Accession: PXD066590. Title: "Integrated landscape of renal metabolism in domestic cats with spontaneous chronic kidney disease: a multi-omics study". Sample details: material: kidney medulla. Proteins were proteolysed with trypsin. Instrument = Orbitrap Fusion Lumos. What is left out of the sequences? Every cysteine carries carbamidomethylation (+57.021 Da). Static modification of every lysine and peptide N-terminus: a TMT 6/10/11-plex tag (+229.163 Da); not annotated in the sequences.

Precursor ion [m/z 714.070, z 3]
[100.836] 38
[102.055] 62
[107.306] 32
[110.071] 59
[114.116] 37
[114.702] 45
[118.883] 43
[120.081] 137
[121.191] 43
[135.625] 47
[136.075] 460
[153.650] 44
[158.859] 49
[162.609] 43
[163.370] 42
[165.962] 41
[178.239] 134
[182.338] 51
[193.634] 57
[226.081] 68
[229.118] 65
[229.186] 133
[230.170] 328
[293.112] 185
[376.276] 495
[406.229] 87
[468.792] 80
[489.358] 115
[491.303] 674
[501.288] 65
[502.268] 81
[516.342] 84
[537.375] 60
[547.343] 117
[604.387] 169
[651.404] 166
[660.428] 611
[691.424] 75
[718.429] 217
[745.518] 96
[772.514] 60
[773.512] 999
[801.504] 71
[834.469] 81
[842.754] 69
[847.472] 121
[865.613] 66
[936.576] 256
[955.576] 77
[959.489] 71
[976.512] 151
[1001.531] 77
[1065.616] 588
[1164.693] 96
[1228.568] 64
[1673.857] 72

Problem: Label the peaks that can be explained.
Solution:
- y1 +K, 376.276
- y2 +D, 491.303
- y3 +I, 604.387
- y4 +N, 718.429
- y5 +E, 847.472
- y6 +E, 976.512
- b3 +FLG, 547.343
- b4 +L, 660.428
- b5 +L, 773.512
- b6 +Y, 936.576
- b7 +E, 1065.616
- b8 +V, 1164.693
- y6-NH3, 959.489
- a5, 745.518
- internal-EV, 229.118
- internal-YE, 293.112
- immonium E, 102.055
- immonium F, 120.081
- immonium Y, 136.075
- whole tag, 230.170

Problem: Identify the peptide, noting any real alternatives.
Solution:
1. FLGLLYEVEENIDK, probability 0.99